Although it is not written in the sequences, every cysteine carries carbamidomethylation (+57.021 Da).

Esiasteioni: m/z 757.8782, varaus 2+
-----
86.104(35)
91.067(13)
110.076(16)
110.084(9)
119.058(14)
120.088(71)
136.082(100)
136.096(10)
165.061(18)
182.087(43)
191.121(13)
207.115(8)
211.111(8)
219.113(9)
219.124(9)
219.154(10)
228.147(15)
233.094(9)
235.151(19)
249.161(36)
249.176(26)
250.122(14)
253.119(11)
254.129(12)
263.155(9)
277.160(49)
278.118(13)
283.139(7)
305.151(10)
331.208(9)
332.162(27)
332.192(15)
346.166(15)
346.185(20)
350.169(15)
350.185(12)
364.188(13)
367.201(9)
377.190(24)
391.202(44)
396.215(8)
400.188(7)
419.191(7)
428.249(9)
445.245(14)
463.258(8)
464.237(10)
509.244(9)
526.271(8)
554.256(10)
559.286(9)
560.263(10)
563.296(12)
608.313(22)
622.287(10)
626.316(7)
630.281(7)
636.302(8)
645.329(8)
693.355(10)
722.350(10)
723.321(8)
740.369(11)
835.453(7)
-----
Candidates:
  LYSVYLNYVFAY	0.98
PTMs: none | Elemental formula: C77H103N13O19 | Monoisotopic mass: 1513.7493 Da | Matched intensity: 11% | Bonds covered: 5 of 11 | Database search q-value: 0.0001 | Neutral mass: 1513.742 Da
Assigned peaks:
- y2, 253.119
- y3, 400.188
- b3, 364.188
- b4, 463.258
- b5, 626.316
- b4-18, 445.245
- b5-18, 608.313
- a2, 249.161

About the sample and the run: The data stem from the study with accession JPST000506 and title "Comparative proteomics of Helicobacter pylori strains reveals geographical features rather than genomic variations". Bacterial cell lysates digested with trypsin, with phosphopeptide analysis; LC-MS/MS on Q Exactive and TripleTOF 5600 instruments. The sample: organism: Helicobacter pylori. Protease used: trypsin.